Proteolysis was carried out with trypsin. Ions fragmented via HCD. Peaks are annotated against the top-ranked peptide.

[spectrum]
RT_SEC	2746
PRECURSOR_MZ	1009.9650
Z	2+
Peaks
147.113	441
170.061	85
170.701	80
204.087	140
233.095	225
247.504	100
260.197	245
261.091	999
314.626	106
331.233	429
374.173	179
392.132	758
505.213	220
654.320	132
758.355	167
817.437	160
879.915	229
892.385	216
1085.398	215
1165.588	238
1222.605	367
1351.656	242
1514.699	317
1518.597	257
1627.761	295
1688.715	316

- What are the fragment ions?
  147.11 y1; 233.10 a2; 260.20 y2; 261.09 b2; 331.23 y3; 374.17 internal EML; 392.13 b3; 505.21 b4; 879.92 y16^2+; 1165.59 y11; 1222.61 y12; 1351.66 y13; 1514.70 y14; 1518.60 b13; 1688.72 b15

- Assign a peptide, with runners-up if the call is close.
  MEMLYEGPHDDEAAVAIK [almost certain, 99%]

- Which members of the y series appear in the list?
  y1, y2, y3, y11, y12, y13, y14 and y16.

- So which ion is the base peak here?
  For m/z 261.091, the assignment is b2: the first 2 residues (ME), charge 1+.

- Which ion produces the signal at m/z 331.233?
  m/z 331.233 represents y3, namely the last 3 residues (AIK), charge 1+.

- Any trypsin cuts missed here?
  No, none.